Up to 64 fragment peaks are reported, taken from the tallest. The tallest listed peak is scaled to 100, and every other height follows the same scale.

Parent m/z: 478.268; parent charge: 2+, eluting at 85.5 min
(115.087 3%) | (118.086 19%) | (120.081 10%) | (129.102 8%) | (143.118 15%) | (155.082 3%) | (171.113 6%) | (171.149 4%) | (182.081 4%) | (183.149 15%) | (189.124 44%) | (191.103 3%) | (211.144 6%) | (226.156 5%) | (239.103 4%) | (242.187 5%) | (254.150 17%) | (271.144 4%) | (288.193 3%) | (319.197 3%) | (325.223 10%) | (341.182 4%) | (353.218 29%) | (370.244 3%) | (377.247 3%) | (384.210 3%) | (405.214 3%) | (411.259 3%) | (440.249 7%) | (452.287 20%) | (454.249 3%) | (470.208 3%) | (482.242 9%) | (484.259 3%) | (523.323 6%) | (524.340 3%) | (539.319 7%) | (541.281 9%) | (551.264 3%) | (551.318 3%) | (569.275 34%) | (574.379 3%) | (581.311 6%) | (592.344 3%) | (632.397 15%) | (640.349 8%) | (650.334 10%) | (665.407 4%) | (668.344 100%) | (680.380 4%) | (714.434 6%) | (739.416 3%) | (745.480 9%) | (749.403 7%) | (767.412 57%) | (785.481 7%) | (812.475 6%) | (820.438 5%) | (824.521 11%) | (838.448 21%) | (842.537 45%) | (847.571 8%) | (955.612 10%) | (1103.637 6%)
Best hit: SPMPGVVVAV, near certain
Elemental formula: C43H74N10O12S | Bonds covered: 5 of 9 | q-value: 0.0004 | Protein match: Propionyl-CoA carboxylase alpha chain, mitochondrial (PCCA, P05165) | Location: 664-673 | Taxon: Homo sapiens | Neutral mass: 954.521 Da
Labelled peaks:
(115.087 3%) = ? | (118.086 19%) = y1 | (120.081 10%) = ? | (129.102 8%) = ? | (143.118 15%) = ? | (155.082 3%) = PG internal | (171.113 6%) = y2-H2O | (171.149 4%) = ? | (182.081 4%) = ? | (183.149 15%) = ? | (189.124 44%) = y2 | (191.103 3%) = ? | (211.144 6%) = ? | (226.156 5%) = ? | (239.103 4%) = ? | (242.187 5%) = ? | (254.150 17%) = PGV internal | (271.144 4%) = ? | (288.193 3%) = y3 | (319.197 3%) = ? | (325.223 10%) = ? | (341.182 4%) = ? | (353.218 29%) = PGVV internal | (370.244 3%) = ? | (377.247 3%) = ? | (384.210 3%) = ? | (405.214 3%) = ? | (411.259 3%) = ? | (440.249 7%) = ? | (452.287 20%) = PGVVV internal | (454.249 3%) = ? | (470.208 3%) = b5 | (482.242 9%) = PMPGV internal | (484.259 3%) = ? | (523.323 6%) = PGVVVA internal | (524.340 3%) = ? | (539.319 7%) = ? | (541.281 9%) = a6 | (551.264 3%) = b6-H2O | (551.318 3%) = ? | (569.275 34%) = b6 | (574.379 3%) = ? | (581.311 6%) = PMPGVV internal | (592.344 3%) = ? | (632.397 15%) = ? | (640.349 8%) = a7 | (650.334 10%) = b7-H2O | (665.407 4%) = ? | (668.344 100%) = b7 | (680.380 4%) = ? | (714.434 6%) = ? | (739.416 3%) = a8 | (745.480 9%) = ? | (749.403 7%) = b8-H2O | (767.412 57%) = b8 | (785.481 7%) = ? | (812.475 6%) = ? | (820.438 5%) = b9-H2O | (824.521 11%) = ? | (838.448 21%) = b9 | (842.537 45%) = ? | (847.571 8%) = ? | (955.612 10%) = ? | (1103.637 6%) = ?
Probably mixed in: LPLSLLKTA (2+), giving y2 191.103, b2 211.144, y3 319.197, b4 411.259, y6 632.397, y7 745.480, y8 842.537

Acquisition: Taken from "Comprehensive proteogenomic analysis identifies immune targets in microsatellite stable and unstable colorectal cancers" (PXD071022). The sample was sourced from Homo sapiens. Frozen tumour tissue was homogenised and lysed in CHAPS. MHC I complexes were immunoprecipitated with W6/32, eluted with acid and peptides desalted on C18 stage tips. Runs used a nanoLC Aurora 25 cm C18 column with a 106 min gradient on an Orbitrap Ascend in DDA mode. The sample: material: primary tumor tissue (colon); clinical group: colorectal adenocarcinoma; extract: HLA class I peptides (W6/32 immunoprecipitation). The peptides were analyzed without enzymatic digestion. The peptides were measured on Orbitrap Ascend.